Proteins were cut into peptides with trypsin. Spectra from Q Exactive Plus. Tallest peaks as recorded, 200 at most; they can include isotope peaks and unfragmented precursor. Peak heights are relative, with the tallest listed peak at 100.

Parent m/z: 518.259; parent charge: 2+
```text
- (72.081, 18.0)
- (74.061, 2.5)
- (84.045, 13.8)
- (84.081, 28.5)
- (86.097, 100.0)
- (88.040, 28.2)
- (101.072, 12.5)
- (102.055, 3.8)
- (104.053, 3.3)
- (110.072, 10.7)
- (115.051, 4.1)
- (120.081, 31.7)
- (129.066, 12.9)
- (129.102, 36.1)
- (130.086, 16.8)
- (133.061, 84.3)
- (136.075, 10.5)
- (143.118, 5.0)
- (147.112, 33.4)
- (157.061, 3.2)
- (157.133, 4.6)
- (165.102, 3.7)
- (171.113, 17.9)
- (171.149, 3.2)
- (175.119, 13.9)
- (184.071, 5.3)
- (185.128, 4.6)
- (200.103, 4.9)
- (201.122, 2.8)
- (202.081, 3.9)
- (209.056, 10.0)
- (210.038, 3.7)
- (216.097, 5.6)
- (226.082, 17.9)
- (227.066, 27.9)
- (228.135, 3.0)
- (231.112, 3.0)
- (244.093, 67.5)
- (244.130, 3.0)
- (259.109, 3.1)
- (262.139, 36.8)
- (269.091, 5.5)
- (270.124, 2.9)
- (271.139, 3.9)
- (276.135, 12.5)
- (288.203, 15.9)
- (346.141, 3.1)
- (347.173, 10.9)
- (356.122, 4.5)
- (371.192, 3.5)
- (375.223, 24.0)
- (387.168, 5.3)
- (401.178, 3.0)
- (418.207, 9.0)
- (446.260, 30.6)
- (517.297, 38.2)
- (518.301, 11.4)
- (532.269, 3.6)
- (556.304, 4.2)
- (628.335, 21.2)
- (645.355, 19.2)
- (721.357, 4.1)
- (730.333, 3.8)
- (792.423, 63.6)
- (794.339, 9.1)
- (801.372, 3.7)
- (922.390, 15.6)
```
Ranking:
- DQFQAALDK [0.99]
Modified residues: none; Formula: C45H70N12O16; Monoisotopic mass: 1034.5033 Da; Share of listed intensity explained: 63%; Bond coverage: 6 of 8; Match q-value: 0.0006; Measured neutral mass: 1034.503 Da; Order not shown by the fragments: D1-Q2, Q4-A5
Identified fragments:
  147.112 y1
  262.139 y2
  375.223 y3
  446.260 y4
  645.355 y6
  792.423 y7
  244.093 b2
  129.102 y1-H2O
  130.086 y1-NH3
  244.130 y2-H2O
  226.082 b2-H2O
  227.066 b2-NH3
  88.040 a1
  216.097 a2
  157.133 int(AL-CO)
  185.128 int(AL)
  200.103 int(QA)
  271.139 int(QAA)
  276.135 int(QF)
  347.173 int(FQA)
  371.192 int(AALD)
  418.207 int(FQAA)
  84.045 imm. Q-NH3
  84.081 imm. K-NH3
  86.097 imm. L/I
  101.072 imm. Q
  120.081 imm. F